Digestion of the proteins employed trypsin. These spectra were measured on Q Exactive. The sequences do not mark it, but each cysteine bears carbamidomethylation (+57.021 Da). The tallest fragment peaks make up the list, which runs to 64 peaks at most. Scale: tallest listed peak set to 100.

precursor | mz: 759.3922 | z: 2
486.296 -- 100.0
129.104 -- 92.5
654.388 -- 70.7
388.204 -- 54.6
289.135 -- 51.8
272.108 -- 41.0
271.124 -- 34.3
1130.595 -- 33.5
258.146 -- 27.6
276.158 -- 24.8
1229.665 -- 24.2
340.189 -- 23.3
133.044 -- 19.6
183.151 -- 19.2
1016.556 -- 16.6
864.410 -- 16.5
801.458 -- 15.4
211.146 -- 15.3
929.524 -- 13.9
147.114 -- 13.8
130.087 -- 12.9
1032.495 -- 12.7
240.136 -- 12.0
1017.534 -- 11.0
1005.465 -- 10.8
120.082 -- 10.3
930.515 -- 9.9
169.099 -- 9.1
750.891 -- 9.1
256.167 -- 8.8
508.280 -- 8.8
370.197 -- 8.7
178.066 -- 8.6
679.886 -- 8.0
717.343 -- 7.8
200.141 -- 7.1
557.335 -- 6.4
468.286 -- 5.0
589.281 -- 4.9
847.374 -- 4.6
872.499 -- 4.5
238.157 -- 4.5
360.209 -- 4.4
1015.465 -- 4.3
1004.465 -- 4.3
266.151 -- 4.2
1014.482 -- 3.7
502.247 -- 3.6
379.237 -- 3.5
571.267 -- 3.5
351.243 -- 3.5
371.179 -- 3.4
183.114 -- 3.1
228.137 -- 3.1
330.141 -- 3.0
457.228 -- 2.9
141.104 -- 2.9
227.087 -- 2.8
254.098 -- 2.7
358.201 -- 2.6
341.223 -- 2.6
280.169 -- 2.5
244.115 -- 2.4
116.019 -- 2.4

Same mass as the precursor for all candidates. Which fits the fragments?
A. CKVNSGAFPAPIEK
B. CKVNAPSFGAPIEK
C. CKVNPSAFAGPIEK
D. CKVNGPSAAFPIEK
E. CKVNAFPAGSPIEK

Choice A (CKVNSGAFPAPIEK). Matched ions (b and y): 18 for A, 11 for B, 10 for C, 10 for D and 10 for E.

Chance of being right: 99%
Fragment annotation:
120.08	immonium F
129.10	y1-H2O
130.09	y1-NH3
133.04	a1
141.10	internal PA-CO
147.11	y1
169.10	internal PA
183.15	internal PI-CO
211.15	internal PI
258.15	y2-H2O
266.15	internal PAP
271.12	b2-H2O
272.11	b2-NH3
276.16	y2
289.14	b2
330.14	internal NSGA
340.19	internal PIE
360.21	a3
370.20	b3-H2O
371.18	b3-NH3
379.24	internal PAPI
388.20	b3
468.29	y4-H2O
486.30	y4
502.25	b4
508.28	internal PAPIE
557.34	y5
571.27	b5-H2O
589.28	b5
654.39	y6
717.34	b7
750.89	prec-NH3++
801.46	y7
864.41	b8
872.50	y8
929.52	y9
1014.48	b10-H2O
1016.56	y10
1032.50	b10
1130.60	y11
1229.67	y12